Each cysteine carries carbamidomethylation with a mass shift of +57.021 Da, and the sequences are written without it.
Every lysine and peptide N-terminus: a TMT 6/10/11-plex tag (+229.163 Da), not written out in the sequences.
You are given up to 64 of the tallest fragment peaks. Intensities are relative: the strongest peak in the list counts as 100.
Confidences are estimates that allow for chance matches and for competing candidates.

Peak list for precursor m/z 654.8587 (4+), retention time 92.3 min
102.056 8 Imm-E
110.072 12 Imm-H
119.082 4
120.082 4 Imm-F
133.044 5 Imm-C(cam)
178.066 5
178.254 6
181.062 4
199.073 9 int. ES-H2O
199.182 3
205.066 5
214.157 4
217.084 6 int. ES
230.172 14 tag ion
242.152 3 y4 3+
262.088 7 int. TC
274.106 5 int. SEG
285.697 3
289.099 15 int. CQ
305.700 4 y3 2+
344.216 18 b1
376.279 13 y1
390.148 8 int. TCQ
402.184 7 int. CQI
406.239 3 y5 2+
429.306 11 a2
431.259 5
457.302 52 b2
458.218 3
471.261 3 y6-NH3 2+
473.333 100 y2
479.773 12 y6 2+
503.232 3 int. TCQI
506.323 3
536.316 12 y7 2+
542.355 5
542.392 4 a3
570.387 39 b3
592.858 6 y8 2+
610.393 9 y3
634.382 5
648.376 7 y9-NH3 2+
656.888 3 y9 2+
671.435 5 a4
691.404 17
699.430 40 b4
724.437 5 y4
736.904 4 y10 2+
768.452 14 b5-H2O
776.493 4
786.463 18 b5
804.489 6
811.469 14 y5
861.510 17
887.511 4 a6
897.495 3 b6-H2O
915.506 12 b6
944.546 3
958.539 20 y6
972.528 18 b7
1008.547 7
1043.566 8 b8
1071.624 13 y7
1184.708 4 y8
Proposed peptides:
1) NLIESEGATCQIIFSNHPK (99%)
PTMs: only the fixed ones; Matched intensity: 84%; Cleavages seen: 18 of 18; Protein match: Coenzyme F420:L-glutamate ligase-like domain-containing protein (Dhaf_4913, B8G0H1); Position in protein: 167-185; Protein's organism: Desulfitobacterium hafniense; Neutral mass: 2615.406 Da

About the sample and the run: Sample organism: Desulfitobacterium hafniense DCB-2. Recorded for this sample: strain: DCB-2; material: cells; extract: OFF-Gel peptide fraction; fraction: 05. The digesting enzyme was trypsin. These are HCD spectra acquired on Orbitrap Fusion Lumos.